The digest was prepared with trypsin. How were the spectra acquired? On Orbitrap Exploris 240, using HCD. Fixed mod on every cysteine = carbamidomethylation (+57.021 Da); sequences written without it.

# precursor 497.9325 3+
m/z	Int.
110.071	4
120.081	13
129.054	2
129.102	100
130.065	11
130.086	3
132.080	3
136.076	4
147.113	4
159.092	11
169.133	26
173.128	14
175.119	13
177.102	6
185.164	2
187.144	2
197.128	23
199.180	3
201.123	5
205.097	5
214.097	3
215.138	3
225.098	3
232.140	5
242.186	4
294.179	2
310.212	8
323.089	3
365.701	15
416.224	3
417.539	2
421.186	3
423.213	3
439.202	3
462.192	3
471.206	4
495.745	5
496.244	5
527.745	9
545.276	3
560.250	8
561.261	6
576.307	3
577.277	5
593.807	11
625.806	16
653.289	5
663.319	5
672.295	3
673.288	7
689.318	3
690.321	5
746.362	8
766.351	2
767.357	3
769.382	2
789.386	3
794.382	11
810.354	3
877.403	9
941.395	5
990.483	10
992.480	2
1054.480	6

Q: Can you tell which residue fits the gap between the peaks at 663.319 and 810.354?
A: The spacing of 147.035 matches methionine (M) with oxidation, whose residue mass is 147.035.

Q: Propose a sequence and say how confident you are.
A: IKPVLMM[Oxidation]NKMDR 0.95

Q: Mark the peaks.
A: y1 (175.119), b2 (242.186), y10+++ (417.539), y3 (421.186), y7-CH4SO++ (439.202), y7-H2O++ (462.192), y7++ (471.206), y8-CH4SO++ (495.745), y8-CH4SO++ isotope (496.244), y8++ (527.745), y9-CH4SO++ (545.276), y9++ (577.277), y10-CH4SO++ (593.807), y10++ (625.806), y5 (663.319), y6-CH4SO (746.362), y6 (810.354), y7-CH4SO (877.403), y7 (941.395), y8-CH4SO (990.483), y8 (1054.480)